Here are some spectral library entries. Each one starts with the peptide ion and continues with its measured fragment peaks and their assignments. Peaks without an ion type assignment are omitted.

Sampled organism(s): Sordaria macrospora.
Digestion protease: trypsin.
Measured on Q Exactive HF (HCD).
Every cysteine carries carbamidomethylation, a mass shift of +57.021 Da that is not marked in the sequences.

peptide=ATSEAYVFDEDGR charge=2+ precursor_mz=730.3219
136.08;42 imm Y
145.10;25 a2
155.08;27 b2-18
171.08;11 int. TS-18
173.09;22 b2
175.12;9 y1
189.09;16 int. TS
199.07;8 int. SE-18
217.08;42 int. SE
232.14;66 y2
242.11;27 b3-18
270.11;14 int. SEA-18
288.12;38 int. SEA
347.17;8 y3
371.15;10 b4-18
389.17;12 b4
476.21;35 y4
591.24;14 y5
738.31;100 y6
837.38;100 y7
1000.44;90 y8
1071.48;60 y9
1287.55;16 y11
Assignment confidence: 99%

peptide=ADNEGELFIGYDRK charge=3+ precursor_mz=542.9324
120.08;67 imm F
129.10;20 y1-18
130.09;5 y1-17
136.08;16 imm Y
147.11;8 y1
159.08;28 a2
187.07;23 b2
216.10;9 int. NE-28
226.08;7 int. NE-18
244.09;7 int. NE
300.16;16 int. GEL
301.11;6 b3
303.21;19 y2
581.30;6 y4
638.33;100 y5
751.41;45 y6
898.48;42 y7
1011.57;12 y8
Assignment confidence: 99%